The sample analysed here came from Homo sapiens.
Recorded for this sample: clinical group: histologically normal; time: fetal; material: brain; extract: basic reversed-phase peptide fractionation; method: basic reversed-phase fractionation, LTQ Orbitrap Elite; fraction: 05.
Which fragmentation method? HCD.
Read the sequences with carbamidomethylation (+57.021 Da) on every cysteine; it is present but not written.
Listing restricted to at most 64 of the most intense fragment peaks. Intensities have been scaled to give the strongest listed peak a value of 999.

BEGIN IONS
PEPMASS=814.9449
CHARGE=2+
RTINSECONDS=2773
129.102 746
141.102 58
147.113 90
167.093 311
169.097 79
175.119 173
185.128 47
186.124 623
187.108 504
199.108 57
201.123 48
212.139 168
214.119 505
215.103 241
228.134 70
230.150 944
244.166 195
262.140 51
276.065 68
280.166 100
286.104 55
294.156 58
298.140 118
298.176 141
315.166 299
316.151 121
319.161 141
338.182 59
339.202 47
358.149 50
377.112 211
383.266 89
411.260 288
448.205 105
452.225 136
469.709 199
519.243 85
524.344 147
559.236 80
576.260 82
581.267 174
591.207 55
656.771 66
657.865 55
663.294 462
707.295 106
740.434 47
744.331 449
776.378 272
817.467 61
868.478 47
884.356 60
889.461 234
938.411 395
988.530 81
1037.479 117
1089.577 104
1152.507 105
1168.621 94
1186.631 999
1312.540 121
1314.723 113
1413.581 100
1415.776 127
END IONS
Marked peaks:
| m/z | ion |
|---|---|
| 147.11 | y1 +K |
| 262.14 | y2 +D |
| 319.16 | y3 +G |
| 448.21 | y4 +E |
| 576.26 | y5 +Q |
| 663.29 | y6 +S |
| 776.38 | y7 +I |
| 889.46 | y8 +I |
| 988.53 | y9 +V |
| 1089.58 | y10 +T |
| 1186.63 | y11 +P |
| 1314.72 | y12 +K |
| 657.87 | y12++ |
| 1415.78 | y13 +T |
| 214.12 | b2 +NV |
| 315.17 | b3 +T |
| 740.43 | b7 |
| 129.10 | y1-H2O |
| 559.24 | y5-NH3 |
| 1168.62 | y11-H2O |
| 298.14 | b3-NH3 |
| 186.12 | a2 |
| 280.17 | internal PTV-H2O |
| 298.18 | internal PTV |
| 411.26 | internal PTVI |
| 524.34 | internal PTVII |
Rank 1: NVTKPTVIISQEGDK (confident, 99%)
Formula: C70H121N19O25 | Theoretical neutral mass: 1627.8781 Da | Explained intensity: 51% | Bond coverage: 13 of 14 | Protein: Fatty acid-binding protein, brain (FABP7, O15540) | Protein's organism: Homo sapiens | Measured neutral mass: 1627.875 Da | Residues the ladder does not order: N1-V2